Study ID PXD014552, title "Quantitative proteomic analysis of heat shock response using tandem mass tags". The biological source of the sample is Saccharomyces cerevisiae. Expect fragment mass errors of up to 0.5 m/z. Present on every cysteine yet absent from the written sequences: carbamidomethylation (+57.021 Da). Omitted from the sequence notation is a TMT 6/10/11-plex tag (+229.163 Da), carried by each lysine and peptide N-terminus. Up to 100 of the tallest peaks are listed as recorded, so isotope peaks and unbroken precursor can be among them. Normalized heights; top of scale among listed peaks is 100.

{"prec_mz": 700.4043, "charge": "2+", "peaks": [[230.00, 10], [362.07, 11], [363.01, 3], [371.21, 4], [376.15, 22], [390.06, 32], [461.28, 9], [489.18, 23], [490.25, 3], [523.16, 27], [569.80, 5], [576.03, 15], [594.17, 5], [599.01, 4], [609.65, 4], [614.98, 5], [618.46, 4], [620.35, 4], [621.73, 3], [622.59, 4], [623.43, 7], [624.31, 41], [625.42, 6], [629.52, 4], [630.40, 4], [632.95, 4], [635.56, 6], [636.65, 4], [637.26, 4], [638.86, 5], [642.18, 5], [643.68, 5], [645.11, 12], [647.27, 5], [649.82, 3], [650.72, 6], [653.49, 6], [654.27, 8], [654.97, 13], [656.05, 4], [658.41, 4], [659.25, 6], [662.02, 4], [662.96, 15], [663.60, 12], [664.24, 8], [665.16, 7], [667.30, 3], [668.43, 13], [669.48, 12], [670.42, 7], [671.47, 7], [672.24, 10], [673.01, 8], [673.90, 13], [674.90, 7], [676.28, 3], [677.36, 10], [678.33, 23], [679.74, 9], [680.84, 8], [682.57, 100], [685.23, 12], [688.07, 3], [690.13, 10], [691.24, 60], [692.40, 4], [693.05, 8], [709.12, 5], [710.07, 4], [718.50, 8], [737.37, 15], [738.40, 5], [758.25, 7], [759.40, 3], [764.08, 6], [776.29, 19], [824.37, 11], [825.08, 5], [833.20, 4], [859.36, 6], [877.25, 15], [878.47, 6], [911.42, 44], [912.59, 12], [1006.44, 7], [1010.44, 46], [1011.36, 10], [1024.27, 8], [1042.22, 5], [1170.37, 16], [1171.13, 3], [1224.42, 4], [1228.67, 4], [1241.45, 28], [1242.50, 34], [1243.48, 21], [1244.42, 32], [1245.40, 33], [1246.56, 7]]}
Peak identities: 376.15 = y1, 523.16 = y2, 624.31 = y3, 737.37 = y4, 824.37 = y5, 911.42 = y6, 1010.44 = y7, 390.06 = b1, 489.18 = b2, 576.03 = b3, 776.29 = b5, 877.25 = b6, 645.11 = b4-H2O, 758.25 = b5-H2O, 859.36 = b6-H2O, 1006.44 = b7-H2O, 362.07 = a1, 461.28 = a2, 691.24 = p-H2O^2, 490.25 = b2 M+1, 625.42 = y3 M+1, 738.40 = y4 M+1, 759.40 = b5-H2O M+1, 912.59 = y6 M+1, 1011.36 = y7 M+1
Proposed peptide: CVSSITFK
Posterior probability: 99%
Monoisotopic mass: 1398.7947 Da | Error: -0.4 ppm | Matched intensity: 40% | Bond coverage: 7 of 7 | Protein match: Altered inheritance of mitochondria protein 46, mitochondrial (AIM46, P38885) | Measured neutral mass: 1398.794 Da | Stretches of unproven order: none